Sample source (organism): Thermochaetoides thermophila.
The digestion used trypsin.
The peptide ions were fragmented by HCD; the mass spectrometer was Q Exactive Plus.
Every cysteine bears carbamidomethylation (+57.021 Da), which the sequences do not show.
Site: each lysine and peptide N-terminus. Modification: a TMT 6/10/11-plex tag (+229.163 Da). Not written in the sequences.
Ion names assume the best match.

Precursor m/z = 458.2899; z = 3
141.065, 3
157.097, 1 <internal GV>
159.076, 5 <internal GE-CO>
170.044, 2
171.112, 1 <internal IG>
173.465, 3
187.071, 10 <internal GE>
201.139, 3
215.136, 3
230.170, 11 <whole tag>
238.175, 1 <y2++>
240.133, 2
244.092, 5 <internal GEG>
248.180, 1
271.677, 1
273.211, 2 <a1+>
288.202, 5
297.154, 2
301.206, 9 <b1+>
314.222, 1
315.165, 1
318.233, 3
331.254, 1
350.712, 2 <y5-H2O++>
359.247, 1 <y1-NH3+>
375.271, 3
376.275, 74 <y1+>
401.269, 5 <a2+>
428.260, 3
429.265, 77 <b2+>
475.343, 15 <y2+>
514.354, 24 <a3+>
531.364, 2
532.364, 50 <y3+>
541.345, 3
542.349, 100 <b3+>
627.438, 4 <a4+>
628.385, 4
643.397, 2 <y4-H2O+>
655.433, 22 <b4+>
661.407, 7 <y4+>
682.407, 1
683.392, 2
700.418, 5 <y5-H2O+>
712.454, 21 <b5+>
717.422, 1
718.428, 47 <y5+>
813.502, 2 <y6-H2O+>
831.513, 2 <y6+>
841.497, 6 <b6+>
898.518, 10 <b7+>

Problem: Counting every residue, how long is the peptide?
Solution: Length: 9 residues.

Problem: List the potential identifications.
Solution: AQLIGEGVK
Probability correct: 99%
Other candidates: -

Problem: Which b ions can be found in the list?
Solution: b1, b2, b3, b4, b5, b6 and b7.

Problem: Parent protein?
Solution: Altered inheritance of mitochondria protein 41 (AIM41, G0S860, Chaetomium thermophilum), residues 157 to 165.